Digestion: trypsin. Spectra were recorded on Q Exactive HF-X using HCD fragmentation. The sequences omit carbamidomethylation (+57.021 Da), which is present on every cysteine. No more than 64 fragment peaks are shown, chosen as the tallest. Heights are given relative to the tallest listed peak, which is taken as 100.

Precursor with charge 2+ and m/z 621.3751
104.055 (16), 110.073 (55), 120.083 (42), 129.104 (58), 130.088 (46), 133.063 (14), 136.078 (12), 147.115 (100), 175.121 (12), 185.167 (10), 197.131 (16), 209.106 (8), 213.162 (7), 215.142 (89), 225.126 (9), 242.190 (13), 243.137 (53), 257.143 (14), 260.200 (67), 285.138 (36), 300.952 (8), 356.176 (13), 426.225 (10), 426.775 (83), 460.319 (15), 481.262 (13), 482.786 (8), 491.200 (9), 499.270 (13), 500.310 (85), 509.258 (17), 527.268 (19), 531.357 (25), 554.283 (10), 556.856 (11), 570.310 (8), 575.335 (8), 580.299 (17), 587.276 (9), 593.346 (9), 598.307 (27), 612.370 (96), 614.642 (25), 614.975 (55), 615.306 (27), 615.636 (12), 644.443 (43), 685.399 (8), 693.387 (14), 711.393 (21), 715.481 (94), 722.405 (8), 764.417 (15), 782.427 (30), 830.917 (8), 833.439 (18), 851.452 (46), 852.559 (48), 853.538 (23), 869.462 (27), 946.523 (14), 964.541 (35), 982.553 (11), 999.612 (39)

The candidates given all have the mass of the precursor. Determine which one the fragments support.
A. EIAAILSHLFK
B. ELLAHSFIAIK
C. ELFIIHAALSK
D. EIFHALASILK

D, peptide EIFHALASILK.

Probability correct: 0.99
Assignments: 110.07 = imm(H) | 120.08 = imm(F) | 129.10 = y1-H2O | 130.09 = y1-NH3 | 147.12 = y1 | 209.11 = HA internal | 215.14 = a2 | 225.13 = b2-H2O | 242.19 = y2-H2O | 243.14 = b2 | 257.14 = FH-CO internal | 260.20 = y2 | 285.14 = FH internal | 356.18 = FHA internal | 426.78 = y8++ | 460.32 = y4 | 499.27 = a4 | 500.31 = y9++ | 509.26 = b4-H2O | 527.27 = b4 | 531.36 = y5 | 556.86 = y10++ | 570.31 = a5 | 580.30 = b5-H2O | 598.31 = b5 | 612.37 = precursor-H2O++ | 644.44 = y6 | 693.39 = b6-H2O | 711.39 = b6 | 715.48 = y7 | 764.42 = b7-H2O | 782.43 = b7 | 851.45 = b8-H2O | 869.46 = b8 | 964.54 = b9-H2O | 982.55 = b9 | 999.61 = y9